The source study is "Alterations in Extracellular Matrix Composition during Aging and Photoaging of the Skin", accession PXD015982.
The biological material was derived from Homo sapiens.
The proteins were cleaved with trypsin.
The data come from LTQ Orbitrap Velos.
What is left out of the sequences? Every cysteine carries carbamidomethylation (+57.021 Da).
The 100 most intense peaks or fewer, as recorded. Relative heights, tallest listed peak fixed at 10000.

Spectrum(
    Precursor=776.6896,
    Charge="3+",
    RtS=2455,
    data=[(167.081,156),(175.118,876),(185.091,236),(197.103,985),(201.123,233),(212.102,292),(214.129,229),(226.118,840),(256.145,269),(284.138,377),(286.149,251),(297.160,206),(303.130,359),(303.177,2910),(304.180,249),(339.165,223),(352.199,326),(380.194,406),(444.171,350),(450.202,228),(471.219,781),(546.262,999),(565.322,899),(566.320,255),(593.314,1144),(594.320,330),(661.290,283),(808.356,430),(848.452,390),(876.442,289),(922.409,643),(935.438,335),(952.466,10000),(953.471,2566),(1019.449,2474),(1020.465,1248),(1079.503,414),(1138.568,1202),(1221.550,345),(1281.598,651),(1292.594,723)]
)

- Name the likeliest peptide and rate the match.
  GRPGPQPWCATTPNFDQDQR, 99%

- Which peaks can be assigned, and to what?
  y1 at 175.118, b2-NH3 at 197.103, b2 at 214.129, y2-NH3 at 286.149, b6++ at 297.160, y2 at 303.177, y2 isotope at 304.180, PGPQ internal at 380.194, PWC internal at 444.171, y4 at 546.262, a6 at 565.322, a6 isotope at 566.320, b6 at 593.314, b6 isotope at 594.320, y5 at 661.290, y6 at 808.356, a8 at 848.452, b8 at 876.442, y7 at 922.409, y8 at 1019.449, y10 at 1221.550, y11 at 1292.594